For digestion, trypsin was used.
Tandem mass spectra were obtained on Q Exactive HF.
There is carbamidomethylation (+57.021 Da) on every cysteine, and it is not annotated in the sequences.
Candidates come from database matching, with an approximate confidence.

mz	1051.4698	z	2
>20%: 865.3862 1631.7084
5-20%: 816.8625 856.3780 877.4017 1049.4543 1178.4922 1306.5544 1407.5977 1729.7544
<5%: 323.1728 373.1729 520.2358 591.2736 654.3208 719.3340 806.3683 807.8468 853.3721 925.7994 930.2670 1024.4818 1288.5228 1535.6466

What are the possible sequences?
GVDTPPQTQEGDASQAEESR
Confidence: 99%

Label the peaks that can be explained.
int. PPQ 323.1728 | b4 373.1729 | y4 520.2358 | y5 591.2736 | y6 719.3340 | y7 806.3683 | y15-18^2+ 807.8468 | y15^2+ 816.8625 | y16-18^2+ 856.3780 | y16^2+ 865.3862 | y8 877.4017 | y10 1049.4543 | y11 1178.4922 | y12 1306.5544 | y13 1407.5977 | y14 1535.6466 | y16 1729.7544

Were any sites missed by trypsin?
Missed sites: 0.

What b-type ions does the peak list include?
b4.

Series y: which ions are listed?
y4, y5, y6, y7, y8, y10, y11, y12, y13, y14, y15 and y16.